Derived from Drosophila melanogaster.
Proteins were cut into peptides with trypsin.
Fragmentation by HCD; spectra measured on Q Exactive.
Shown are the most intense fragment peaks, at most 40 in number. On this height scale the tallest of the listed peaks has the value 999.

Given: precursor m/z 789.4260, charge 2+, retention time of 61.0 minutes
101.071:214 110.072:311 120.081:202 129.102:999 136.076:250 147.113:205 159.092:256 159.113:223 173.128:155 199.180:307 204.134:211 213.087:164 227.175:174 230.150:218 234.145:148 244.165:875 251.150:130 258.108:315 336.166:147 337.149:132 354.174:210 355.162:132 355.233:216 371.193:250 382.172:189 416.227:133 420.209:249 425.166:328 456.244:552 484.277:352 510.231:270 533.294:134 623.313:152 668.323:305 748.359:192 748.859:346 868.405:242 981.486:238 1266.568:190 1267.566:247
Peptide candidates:
1. IIQEILAEPDPDPK, probability 0.99
Modifications: none
Calculated monoisotopic mass: 1576.8348 Da
Precursor error: +1.7 ppm
Backbone bonds with an ion: 9 of 13
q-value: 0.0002
From protein: GEO08928p1 (Irbp18, Q9VTE8)
Precursor neutral mass: 1576.837 Da
Residues the ladder does not order: A7-E8, P9-D10, P11-D12
Peak assignments:
- 101.07: Q immonium
- 129.10: y1-H2O
- 147.11: y1
- 199.18: a2
- 227.18: b2
- 244.17: y2
- 355.23: b3
- 371.19: int(IQE)
- 425.17: int(PDPD)
- 456.24: y4
- 484.28: b4
- 668.32: y6
- 868.41: y8
- 981.49: y9